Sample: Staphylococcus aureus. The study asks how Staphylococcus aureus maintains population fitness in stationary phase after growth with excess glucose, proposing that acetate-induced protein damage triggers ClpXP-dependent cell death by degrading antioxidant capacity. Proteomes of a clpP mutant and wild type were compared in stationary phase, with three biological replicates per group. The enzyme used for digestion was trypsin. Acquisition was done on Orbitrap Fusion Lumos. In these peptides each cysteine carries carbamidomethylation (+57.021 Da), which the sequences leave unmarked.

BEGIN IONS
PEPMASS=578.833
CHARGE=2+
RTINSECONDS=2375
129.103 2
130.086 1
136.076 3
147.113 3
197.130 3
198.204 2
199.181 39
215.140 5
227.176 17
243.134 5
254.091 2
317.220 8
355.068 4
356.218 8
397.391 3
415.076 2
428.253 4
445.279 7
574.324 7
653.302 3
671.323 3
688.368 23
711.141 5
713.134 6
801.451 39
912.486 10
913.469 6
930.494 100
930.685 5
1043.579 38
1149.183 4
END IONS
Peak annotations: y(1)+ = 147.113, y(3)+ = 317.220, y(4)+ = 445.279, y(5)+ = 574.324, y(6)+ = 688.368, y(7)+ = 801.451, y(8)+ = 930.494, y(9)+ = 1043.579, b(2)+ = 227.176, b(3)+ = 356.218, y(1)-H2O+ = 129.103, y(1)-NH3+ = 130.086, y(4)-NH3+ = 428.253, y(8)-H2O+ = 912.486, y(8)-NH3+ = 913.469, a(2)+ = 199.181, internal LE-CO = 215.140, internal LE = 243.134
Proposed peptides:
1. ILELNEQGIK	almost certain
Modifications: none; Calculated mass: 1155.6499 Da; Share of listed intensity explained: 88%; Backbone bonds with an ion: 8 of 9; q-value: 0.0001; Peptide ends: one end was not made by the enzyme